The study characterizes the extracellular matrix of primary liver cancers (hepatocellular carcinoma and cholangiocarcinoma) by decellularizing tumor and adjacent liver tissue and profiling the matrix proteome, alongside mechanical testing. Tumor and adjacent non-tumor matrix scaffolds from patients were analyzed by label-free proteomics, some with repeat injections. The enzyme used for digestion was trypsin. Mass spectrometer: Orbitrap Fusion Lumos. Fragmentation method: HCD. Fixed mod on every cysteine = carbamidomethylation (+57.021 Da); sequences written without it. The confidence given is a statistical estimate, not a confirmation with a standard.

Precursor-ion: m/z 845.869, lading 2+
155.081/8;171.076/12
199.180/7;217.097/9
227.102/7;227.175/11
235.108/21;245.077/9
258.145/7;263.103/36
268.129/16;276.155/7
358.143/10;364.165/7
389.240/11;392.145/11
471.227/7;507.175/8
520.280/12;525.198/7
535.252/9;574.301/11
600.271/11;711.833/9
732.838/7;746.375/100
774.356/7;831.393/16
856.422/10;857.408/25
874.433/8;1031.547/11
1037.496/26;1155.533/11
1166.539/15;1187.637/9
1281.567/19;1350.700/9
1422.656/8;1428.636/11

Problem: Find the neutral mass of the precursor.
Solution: It comes to 1689.723 Da, via (m/z − 1.00728) × 2.

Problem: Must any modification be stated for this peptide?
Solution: The answer is no.

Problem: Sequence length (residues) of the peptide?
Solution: Residues: 13.

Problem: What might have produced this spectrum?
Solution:
- FDFDEYQPEMLEK (prob. 0.99)

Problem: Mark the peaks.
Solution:
  227.102 int PE
  235.108 a2
  245.077 int DE
  258.145 y2-H2O
  263.103 b2
  276.155 y2
  358.143 int PEM
  389.240 y3
  392.145 int FDE
  471.227 int PEML
  507.175 int DFDE
  520.280 y4
  525.198 b4
  600.271 int PEMLE
  746.375 y6
  856.422 y7-H2O
  857.408 y7-NH3
  874.433 y7
  1037.496 y8
  1166.539 y9
  1281.567 y10
  1428.636 y11

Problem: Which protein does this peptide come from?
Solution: Collagen alpha-3(VI) chain (COL6A3, P12111), residues 1901 to 1913.

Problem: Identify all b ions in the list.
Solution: b2 and b4.

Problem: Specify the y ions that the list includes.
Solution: y2, y3, y4, y6, y7, y8, y9, y10 and y11.

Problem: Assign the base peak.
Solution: m/z 746.375 is y6: the last 6 residues (PEMLEK), charge 1+.